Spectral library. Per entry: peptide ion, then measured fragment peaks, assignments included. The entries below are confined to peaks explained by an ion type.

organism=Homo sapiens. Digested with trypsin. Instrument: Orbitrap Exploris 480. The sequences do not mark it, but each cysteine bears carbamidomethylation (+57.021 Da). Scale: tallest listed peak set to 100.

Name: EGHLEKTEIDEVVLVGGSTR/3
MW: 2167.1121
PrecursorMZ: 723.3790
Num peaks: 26
102.055 19 a1
110.071 38 immonium H
175.119 20 y1
324.130 13 b3
420.219 12 y4
477.240 90 y5
566.256 14 b5
576.308 76 y6
576.782 13 b10^2
632.298 20 b11-H2O^2
641.296 47 b11^2
677.337 16 b6-NH3
681.829 15 b12-H2O^2
682.332 15 b12-NH3^2
689.392 100 y7
690.827 24 b12^2
691.331 32 b12^2 isotope
740.364 15 b13^2
788.458 69 y8
887.524 15 y9
924.439 13 b8
1037.508 9 b9
1131.589 17 y11
1152.539 8 b10
1281.579 11 b11
1380.666 9 b12
Confidence in the match: firm, 99%

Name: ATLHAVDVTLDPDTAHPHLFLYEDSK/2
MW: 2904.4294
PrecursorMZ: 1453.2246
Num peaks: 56
110.071 60 immonium H
129.102 6 y1-H2O
209.104 13 int HA
223.156 5 int LH-CO
234.145 6 y2
235.119 10 int HP
251.152 9 int LH
308.171 6 int HAV
322.187 6 int LHA
395.240 30 a4
405.227 8 b4-H2O
423.240 57 b4
466.276 26 a5
476.260 12 b5-H2O
494.272 100 b5
565.343 10 a6
575.326 9 b6-H2O
593.341 60 b6
641.276 18 y5
690.356 6 b7-H2O
708.367 84 b7
754.365 12 y6
771.423 5 int PHLFLY
779.442 12 a8
789.427 8 b8-H2O
807.436 62 b8
890.470 23 b9-H2O
901.435 24 y7
908.484 20 b9
1003.544 18 b10-H2O
1014.509 10 y8
1021.563 10 b10
1118.573 9 b11-H2O
1136.595 95 b11
1151.573 8 y9
1230.614 5 y10-H2O
1248.625 69 y10
1249.629 69 y10 isotope
1348.669 8 b13
1349.670 8 b13 isotope
1367.672 8 y11-H2O
1368.658 5 y11-NH3
1385.688 7 y11
1386.701 10 y11 isotope
1431.713 5 b14-H2O
1444.716 24 precursor-NH3^2
1557.777 14 y13
1558.774 21 y13 isotope
1657.837 12 b16
1658.830 16 b16 isotope
1751.834 7 y15-H2O
1752.827 12 y15-NH3
1769.871 53 y15
1867.856 5 y16-NH3
1884.890 7 y16
1885.891 13 y16 isotope
Confidence in the match: firm, 99%